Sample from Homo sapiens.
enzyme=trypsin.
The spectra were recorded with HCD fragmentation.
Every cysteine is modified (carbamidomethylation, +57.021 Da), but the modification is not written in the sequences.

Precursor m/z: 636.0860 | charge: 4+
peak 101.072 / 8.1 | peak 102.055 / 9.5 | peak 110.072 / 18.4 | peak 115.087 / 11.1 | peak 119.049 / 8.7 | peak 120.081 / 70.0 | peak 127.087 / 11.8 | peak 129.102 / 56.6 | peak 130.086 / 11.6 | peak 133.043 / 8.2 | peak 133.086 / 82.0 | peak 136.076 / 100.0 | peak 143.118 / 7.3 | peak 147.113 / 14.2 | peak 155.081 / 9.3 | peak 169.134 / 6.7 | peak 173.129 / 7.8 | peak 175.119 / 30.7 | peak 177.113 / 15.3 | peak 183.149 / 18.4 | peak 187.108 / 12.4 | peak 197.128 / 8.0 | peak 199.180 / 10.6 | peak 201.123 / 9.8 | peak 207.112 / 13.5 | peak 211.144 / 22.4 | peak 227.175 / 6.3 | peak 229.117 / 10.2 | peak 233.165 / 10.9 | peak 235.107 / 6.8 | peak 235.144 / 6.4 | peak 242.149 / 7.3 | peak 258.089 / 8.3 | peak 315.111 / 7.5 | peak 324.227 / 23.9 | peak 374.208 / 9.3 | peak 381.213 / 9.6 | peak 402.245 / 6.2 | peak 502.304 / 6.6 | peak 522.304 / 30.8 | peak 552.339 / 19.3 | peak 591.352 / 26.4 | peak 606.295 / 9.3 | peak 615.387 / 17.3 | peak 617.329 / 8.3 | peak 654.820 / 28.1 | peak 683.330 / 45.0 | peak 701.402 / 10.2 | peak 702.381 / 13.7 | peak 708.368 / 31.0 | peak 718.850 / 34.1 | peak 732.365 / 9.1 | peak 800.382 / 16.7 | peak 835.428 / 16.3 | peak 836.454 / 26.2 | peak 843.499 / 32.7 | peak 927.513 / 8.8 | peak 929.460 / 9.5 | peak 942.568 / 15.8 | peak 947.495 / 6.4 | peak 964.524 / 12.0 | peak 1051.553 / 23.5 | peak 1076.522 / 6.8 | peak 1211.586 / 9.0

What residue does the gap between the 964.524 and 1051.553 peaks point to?
That is a gap of 87.029, so it matches serine (S) (residue mass 87.032).

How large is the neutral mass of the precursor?
2540.315 Da, calculated as (m/z − 1.00728) × 4.

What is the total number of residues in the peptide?
Its length is 22 residues.

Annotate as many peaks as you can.
| m/z | ion |
|---|---|
| 175.119 | y1 |
| 522.304 | y4 |
| 708.368 | y6 |
| 964.524 | y8 |
| 1051.553 | y9 |
| 1211.586 | y10 |
| 606.295 | y10++ |
| 654.820 | y11++ |
| 683.330 | y12++ |
| 718.850 | y13++ |
| 800.382 | y14++ |
| 502.304 | b4 |
| 615.387 | b5 |
| 843.499 | b7 |
| 942.568 | b8 |
| 947.495 | y8-NH3 |
| 127.087 | int. GP-CO |
| 155.081 | int. GP |
| 173.129 | int. TV-CO |
| 183.149 | int. PL-CO |
| 199.180 | int. LL-CO |
| 201.123 | int. TV |
| 207.112 | int. YA-CO |
| 211.144 | int. PL |
| 227.175 | int. LL |
| 229.117 | int. LD |
| 235.107 | int. YA |
| 258.089 | int. PC |
| 315.111 | int. GPC |
| 324.227 | int. PLL |
| 374.208 | int. YPL |
| 552.339 | int. PLLLD |
| 101.072 | imm(Q) |
| 120.081 | imm(F) |
| 133.043 | imm(C(cam)) |
| 136.076 | imm(Y) |

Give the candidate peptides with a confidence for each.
{"KYPLLLDVYAGPCSQKADTVFR": 0.99}